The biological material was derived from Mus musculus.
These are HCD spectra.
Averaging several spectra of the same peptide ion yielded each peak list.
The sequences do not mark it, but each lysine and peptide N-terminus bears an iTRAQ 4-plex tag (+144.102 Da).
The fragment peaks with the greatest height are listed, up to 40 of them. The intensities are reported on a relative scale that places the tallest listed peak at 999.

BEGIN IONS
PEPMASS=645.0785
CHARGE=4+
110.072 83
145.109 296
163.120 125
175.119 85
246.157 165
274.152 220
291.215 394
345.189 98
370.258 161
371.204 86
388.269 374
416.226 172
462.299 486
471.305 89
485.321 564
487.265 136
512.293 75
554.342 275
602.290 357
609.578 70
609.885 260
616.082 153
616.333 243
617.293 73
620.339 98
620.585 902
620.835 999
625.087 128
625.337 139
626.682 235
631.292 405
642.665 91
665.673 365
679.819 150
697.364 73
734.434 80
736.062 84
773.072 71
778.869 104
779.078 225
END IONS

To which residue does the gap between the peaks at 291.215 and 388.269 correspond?
Between the peaks lies a gap of 97.054, matching proline (P), for which the residue mass is 97.053.

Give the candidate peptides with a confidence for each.
EAAADTSGREEPPTPKS(ph)PPK (near certain)

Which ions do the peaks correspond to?
620.835 [precursor-H3PO4⁴⁺ M+1], 620.585 [precursor-H3PO4⁴⁺], 485.321 [y3], 462.299 [y6-H3PO4²⁺], 631.292 [b11²⁺], 291.215 [y1], 388.269 [y2], 602.290 [b5], 145.109 [whole tag], 554.342 [y4-H3PO4], 274.152 [b1], 416.226 [b3], 246.157 [a1], 370.258 [y2-H2O], 679.819 [b12²⁺], 487.265 [b4], 778.869 [b14²⁺], 345.189 [b2], 642.665 [b16³⁺], 471.305 [int TPK]

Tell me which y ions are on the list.
y1, y2 and y3.

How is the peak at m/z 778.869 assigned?
It is b14²⁺ at m/z 778.869: the first 14 residues (EAAADTSGREEPPT), charge 2+.